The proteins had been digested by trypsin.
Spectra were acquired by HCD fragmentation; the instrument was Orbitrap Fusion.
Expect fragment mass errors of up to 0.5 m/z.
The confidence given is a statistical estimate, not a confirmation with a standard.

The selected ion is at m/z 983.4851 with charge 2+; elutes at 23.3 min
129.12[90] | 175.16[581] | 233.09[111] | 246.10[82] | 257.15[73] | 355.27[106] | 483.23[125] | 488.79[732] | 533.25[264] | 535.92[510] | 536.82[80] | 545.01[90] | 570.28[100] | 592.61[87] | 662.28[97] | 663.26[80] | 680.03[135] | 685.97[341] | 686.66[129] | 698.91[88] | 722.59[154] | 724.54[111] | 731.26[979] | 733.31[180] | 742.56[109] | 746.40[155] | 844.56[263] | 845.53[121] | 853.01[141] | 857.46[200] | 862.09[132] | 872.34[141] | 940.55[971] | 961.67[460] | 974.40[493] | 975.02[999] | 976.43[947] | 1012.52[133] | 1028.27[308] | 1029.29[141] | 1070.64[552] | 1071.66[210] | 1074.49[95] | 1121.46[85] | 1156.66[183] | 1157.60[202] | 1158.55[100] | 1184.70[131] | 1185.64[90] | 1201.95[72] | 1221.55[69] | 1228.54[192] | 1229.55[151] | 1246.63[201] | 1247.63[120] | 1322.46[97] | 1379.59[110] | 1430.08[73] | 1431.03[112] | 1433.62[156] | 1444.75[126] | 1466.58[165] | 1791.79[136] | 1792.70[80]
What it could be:
1. LLQQSGTFDSRAETQER (confident, 99%)
PTMs: none
Error: +0.2 ppm
Cleavages seen: 8 of 16
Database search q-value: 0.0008
Observed mass: 1964.956 Da
Order not fixed by the main ion series: L1-Q3, G6-D9, S10-R11, T14-E16
Fragment annotation: 175.16 y1+ | 355.27 b3+ | 483.23 b4+ | 488.79 y8++ | 533.25 y4+ | 570.28 b5+ | 662.28 y5+ | 698.91 y12++ | 733.31 y6+ | 742.56 y13++ | 857.46 b8-H2O+ | 872.34 y7-NH3+ | 974.40 p-H2O++ | 976.43 y8+ | 1074.49 y9-NH3+ | 1221.55 y10-NH3+ | 1379.59 y12-NH3+ | 1433.62 b13+ | 1466.58 y13-NH3+ | 1791.79 b16+ | 1792.70 b16+ iso1